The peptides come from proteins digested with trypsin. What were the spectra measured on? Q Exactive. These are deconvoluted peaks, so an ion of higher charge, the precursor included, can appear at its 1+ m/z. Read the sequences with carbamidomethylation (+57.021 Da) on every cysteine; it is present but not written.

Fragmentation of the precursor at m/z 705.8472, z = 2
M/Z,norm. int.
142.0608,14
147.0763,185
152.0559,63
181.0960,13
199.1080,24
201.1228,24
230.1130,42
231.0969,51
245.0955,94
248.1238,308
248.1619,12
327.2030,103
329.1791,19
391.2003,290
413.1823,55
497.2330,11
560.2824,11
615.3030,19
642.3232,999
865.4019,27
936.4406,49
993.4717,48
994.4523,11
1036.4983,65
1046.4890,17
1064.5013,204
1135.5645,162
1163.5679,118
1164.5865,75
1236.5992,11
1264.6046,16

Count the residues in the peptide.
It contains 13 residues.

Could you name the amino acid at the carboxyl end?
Q, glutamine.

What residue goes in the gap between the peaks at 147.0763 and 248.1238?
The interval measures 101.0475 and matches threonine (T), residue mass 101.0477.

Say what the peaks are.
147.0763 y1; 230.1130 y2-H2O; 231.0969 y2-NH3; 248.1238 y2; 329.1791 y3-H2O; 497.2330 b9 2+; 865.4019 b7; 936.4406 b8; 993.4717 b9; 1036.4983 a10; 1046.4890 b10-H2O; 1064.5013 b10; 1163.5679 b11; 1264.6046 b12

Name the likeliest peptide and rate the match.
EYRDTTVAGAVTQ 99%

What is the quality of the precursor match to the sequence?
The theoretical m/z is 705.8466, which gives an error of +0.8 ppm.

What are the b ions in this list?
b7, b8, b9, b10, b11 and b12.